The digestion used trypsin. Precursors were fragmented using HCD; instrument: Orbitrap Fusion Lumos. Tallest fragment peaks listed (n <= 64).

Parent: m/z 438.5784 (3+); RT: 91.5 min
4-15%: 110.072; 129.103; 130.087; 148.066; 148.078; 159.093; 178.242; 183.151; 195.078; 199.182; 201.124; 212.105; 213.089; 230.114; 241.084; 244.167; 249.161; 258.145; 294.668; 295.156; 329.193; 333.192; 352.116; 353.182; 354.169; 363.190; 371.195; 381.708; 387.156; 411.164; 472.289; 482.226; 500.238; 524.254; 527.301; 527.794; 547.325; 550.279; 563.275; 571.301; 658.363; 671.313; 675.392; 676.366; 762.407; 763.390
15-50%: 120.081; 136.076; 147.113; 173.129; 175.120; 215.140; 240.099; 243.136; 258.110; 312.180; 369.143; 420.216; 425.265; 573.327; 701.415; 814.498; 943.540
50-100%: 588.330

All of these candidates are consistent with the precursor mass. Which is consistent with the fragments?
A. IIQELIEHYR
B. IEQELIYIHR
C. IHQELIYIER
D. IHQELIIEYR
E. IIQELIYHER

(B)
Match counts for b and y ions: 1 for A, 11 for B, 1 for C, 1 for D and 1 for E.

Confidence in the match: confident
Interpreted peaks:
y1 +R 175.120
y2 +H 312.180
y3 +I 425.265
y4 +Y 588.330
y4²⁺ 294.668
y5 +I 701.415
y6 +L 814.498
y7 +E 943.540
b2 +IE 243.136
b3 +Q 371.195
b4 +E 500.238
y2-NH3 295.156
y2-NH3²⁺ 148.078
y4-NH3 571.301
y8-H2O²⁺ 527.301
y8-NH3²⁺ 527.794
b3-H2O 353.182
b3-NH3 354.169
b4-H2O 482.226
a2 215.140
internal-EQ-CO 230.114
internal-EQ-H2O 240.099
internal-EQ 258.110
internal-EQE-H2O 369.143
internal-EQE 387.156
imm(H) 110.072
imm(Y) 136.076